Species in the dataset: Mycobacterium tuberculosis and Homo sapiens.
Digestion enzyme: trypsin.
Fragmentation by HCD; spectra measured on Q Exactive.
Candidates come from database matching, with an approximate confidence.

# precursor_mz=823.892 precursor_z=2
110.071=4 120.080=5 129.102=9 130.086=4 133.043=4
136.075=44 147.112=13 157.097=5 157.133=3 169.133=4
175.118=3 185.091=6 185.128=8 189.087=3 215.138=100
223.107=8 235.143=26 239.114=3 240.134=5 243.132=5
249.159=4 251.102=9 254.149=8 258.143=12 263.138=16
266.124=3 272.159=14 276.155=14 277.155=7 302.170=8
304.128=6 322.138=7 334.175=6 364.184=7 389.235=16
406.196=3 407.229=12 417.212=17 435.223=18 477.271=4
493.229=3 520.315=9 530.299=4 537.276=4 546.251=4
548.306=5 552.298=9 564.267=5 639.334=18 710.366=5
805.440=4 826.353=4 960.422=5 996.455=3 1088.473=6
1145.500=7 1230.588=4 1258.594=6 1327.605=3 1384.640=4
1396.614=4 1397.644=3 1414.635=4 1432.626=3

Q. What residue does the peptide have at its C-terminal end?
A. V, that is, valine.

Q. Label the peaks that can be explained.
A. 110.071: Imm-H | 133.043: Imm-C(cam) | 136.075: Imm-Y | 157.097: internal-SP-CO | 185.091: internal-SP | 215.138: y2 | 235.143: a2 | 239.114: internal-TH | 240.134: internal-GLS-H2O | 258.143: internal-GLS | 263.138: b2 | 266.124: internal-HQ | 302.170: y3 | 334.175: b3 | 960.422: b8 | 1088.473: b9 | 1145.500: b10 | 1230.588: a11 | 1258.594: b11 | 1327.605: b12-H2O | 1384.640: y13 | 1414.635: b13-H2O

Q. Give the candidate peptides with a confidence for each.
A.
  VYAC[Carbamidomethyl]EVTHQGLSSPV (0.99)